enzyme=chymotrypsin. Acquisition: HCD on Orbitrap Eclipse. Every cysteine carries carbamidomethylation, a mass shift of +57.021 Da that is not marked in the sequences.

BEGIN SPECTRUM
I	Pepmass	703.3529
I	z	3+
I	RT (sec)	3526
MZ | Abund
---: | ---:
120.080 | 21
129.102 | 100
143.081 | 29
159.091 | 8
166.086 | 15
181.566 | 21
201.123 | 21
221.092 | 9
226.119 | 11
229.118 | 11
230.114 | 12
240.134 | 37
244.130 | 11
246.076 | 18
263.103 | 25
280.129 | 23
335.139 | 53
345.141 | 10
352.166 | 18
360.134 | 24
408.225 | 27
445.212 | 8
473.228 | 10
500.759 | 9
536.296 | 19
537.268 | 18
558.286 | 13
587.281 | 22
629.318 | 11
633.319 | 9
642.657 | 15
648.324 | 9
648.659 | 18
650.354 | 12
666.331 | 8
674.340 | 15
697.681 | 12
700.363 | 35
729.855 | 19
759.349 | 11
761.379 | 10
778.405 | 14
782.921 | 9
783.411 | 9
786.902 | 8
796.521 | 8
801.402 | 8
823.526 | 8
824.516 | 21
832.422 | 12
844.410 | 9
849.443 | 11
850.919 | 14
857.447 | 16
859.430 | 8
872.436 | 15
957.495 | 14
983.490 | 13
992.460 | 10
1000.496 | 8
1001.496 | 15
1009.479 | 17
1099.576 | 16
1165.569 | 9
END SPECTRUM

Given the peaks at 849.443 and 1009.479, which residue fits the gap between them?
Observed 160.036, residue mass 160.031, matched to cysteine (C) with carbamidomethylation.

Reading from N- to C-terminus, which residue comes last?
Phenylalanine, F.

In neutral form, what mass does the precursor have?
M = (m/z − 1.00728) × 3 = 2107.037 Da.

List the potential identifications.
AASDKNIKDGVCAQIEKNF
Confidence: almost certain
Other contenders: none in contention

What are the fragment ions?
120.080 (imm F); 143.081 (b2); 166.086 (y1); 230.114 (b3); 244.130 (internal-DK); 263.103 (y2-NH3); 280.129 (y2); 345.141 (b4); 360.134 (internal-CAQ); 408.225 (y3); 500.759 (b10++); 537.268 (y4); 587.281 (b6); 633.319 (y5-NH3); 650.354 (y5); 697.681 (precursor-NH3+++); 700.363 (b7); 729.855 (b14++); 778.405 (y6); 832.422 (y7-NH3); 849.443 (y7); 850.919 (b16++); 983.490 (y17++); 992.460 (y8-NH3); 1000.496 (b10); 1009.479 (y8); 1099.576 (b11); 1165.569 (y10)